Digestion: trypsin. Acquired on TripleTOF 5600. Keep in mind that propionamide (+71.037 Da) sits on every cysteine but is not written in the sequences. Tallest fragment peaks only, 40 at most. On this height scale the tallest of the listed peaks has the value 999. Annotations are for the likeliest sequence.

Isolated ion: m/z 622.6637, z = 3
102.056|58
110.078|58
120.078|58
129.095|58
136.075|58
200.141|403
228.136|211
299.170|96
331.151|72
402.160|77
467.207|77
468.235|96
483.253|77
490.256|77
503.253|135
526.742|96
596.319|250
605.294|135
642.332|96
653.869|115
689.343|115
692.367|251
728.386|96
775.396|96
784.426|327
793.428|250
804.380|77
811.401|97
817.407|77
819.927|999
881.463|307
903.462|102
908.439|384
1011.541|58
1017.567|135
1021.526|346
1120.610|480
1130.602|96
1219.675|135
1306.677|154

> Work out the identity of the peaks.
102.056 is imm E | 120.078 is imm F | 136.075 is imm Y | 200.141 is a2 | 228.136 is b2 | 299.170 is b3 | 692.367 is y5 | 728.386 is b7-18 | 775.396 is y6-18 | 793.428 is y6 | 811.401 is y14-17^2+ | 819.927 is y14^2+ | 908.439 is y7 | 1021.526 is y8 | 1120.610 is y9 | 1219.675 is y10 | 1306.677 is y11

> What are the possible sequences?
NLANFSVVLDTPEYKR
Confidence: almost certain, 99%
Other candidates: nothing close

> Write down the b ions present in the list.
b2 and b3.

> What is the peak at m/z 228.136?
m/z 228.136 is assigned as b2, that is, the first 2 residues (NL), charge 1+.